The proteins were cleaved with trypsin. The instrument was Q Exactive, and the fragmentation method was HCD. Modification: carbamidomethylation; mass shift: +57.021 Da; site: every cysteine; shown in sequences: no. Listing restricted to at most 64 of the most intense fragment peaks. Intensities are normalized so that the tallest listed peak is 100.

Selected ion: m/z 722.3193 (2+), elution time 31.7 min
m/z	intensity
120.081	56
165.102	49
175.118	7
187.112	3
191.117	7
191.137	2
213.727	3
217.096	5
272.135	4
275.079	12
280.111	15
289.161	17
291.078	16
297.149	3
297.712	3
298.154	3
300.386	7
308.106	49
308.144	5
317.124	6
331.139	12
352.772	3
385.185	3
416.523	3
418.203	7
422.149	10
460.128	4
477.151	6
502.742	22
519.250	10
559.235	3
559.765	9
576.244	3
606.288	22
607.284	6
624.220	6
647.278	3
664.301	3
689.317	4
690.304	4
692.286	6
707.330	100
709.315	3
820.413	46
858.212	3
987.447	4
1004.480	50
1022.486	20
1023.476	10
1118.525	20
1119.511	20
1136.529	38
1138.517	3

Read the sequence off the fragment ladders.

For precursor m/z 722.3193 and charge 2+: neutral mass 1442.624 Da.

y series (read from the C-terminus; start 19.018, water plus a proton):
y1 175.118: +156.100 = R
y2 289.161: +114.043 = N
y3 418.203: +129.042 = E
y4 519.250: +101.047 = T
y5 606.288: +87.038 = S
y6 707.330: +101.042 = T
y7 820.413: +113.083 = L/I
y 1022.486: +202.073 = maybe A + M, or D + S; order not shown
y 1136.529: +114.043 = N
Final y -> MH+: 307.10 = maybe C(+57.02) + F; order not shown

From the N-terminus, the b series, with one proton (1.007) as its origin:
b2 308.106: +307.099 = maybe C(+57.02) + F; order not shown
b3 422.149: +114.043 = N
b 624.220: +202.071 = maybe A + M, or D + S; order not shown

These singly charged ions give only part of the sequence: (307.099 Da)N(202.071 Da)LTSTENR. L = Leu or Ile.

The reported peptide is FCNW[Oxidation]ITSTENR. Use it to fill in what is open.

Gap 307.099 -> FC[Carbamidomethyl] (307.099)
Gap 202.071 -> W[Oxidation] (202.074)
Peptide mass: 1442.625 Da (calculated).

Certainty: 0.90
Peaks accounted for: y1 +R = 175.118, y2 +N = 289.161, y3 +E = 418.203, y4 +T = 519.250, y5 +S = 606.288, y6 +T = 707.330, y7 +I = 820.413, y8 +W[Oxidation] = 1022.486, y9 +N = 1136.529, b2 +FC = 308.106, b3 +N = 422.149, b4 +W[Oxidation] = 624.220, y2-NH3 = 272.135, y6-H2O = 689.317, y6-NH3 = 690.304, y8-H2O = 1004.480, y8-H2O++ = 502.742, y9-H2O = 1118.525, y9-NH3 = 1119.511, y9-H2O++ = 559.765, a2 = 280.111, int(CN) = 275.079, int(NW[Oxidation]) = 317.124, int(CNW[Oxidation]) = 477.151, Imm-F = 120.081